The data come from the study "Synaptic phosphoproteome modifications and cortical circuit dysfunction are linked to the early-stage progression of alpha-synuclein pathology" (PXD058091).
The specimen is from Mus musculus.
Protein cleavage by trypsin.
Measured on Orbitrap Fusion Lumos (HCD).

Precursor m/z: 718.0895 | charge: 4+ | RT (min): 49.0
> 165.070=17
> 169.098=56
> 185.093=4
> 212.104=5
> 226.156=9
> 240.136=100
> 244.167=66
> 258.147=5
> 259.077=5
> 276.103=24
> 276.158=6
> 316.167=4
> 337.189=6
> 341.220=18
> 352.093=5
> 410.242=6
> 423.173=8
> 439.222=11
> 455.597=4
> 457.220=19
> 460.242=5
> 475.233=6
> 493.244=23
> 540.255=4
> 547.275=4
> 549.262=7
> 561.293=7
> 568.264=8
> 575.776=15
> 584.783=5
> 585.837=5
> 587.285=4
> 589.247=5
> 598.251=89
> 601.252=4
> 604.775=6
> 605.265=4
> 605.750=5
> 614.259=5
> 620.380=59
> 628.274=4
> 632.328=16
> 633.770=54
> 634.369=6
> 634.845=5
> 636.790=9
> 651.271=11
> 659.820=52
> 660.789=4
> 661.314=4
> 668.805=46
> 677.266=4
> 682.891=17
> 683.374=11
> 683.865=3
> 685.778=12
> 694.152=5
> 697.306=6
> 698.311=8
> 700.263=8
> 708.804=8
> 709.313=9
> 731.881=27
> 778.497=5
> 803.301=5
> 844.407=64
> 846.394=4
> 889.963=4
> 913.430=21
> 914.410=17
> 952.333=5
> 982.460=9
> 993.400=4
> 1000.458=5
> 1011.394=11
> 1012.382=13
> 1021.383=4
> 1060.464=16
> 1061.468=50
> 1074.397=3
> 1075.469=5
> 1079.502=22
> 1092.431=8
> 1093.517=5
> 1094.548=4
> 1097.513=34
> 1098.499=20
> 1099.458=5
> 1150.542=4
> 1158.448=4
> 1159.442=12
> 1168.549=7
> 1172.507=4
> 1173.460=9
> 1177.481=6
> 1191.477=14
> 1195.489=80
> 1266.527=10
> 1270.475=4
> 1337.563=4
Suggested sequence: SGDSSGSGSGGGGAAPAFPPPPES[Phospho]PPALRPK (90%)
Theoretical neutral mass: 2868.3080 Da
Error: +7.3 ppm
Explained intensity: 11%
Backbone bonds with an ion: 6 of 30
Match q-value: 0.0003
From protein: Voltage-dependent calcium channel beta subunit-associated regulatory protein (Cbarp, Q66L44)
Protein positions: 455-485
Precursor neutral mass: 2868.329 Da
Stretches of unproven order: S1-A14, P16-F18, P19-S24, P26-R29, P30-K31
Interpreted peaks:
* 244.167 = y2 +PK
* 341.220 = y6++
* 778.497 = y7 +P
* 731.881 = y13++
* 1021.383 = b14
* 1092.431 = b15 +A
* 226.156 = y2-H2O
* 585.837 = y11-H3PO4++
* 634.369 = y12-H3PO4++
* 682.891 = y13-H3PO4++